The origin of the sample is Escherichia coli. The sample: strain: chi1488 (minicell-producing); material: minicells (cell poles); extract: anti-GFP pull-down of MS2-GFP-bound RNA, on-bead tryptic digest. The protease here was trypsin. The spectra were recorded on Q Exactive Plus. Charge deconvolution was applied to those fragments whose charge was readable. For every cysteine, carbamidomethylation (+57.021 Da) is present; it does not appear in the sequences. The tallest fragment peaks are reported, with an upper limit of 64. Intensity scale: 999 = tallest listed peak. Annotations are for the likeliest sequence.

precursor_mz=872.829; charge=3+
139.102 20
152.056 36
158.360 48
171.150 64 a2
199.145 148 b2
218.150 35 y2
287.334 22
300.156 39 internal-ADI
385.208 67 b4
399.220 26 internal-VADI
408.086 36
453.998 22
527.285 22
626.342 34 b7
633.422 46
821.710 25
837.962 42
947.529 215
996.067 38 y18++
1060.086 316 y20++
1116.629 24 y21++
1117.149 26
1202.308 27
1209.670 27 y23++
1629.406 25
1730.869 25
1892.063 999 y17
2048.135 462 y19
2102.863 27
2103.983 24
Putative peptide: VVADIAGVPAQINIAEVRKPELDAK
Reliability: probable
PTMs: none | Chemical formula: C116H198N32O36 | Share of listed intensity explained: 77% | Bonds covered: 7 of 24 | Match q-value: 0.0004 | Species: Escherichia coli | Residues whose order the peaks leave open: A3-D4, P9-D23, A24-K25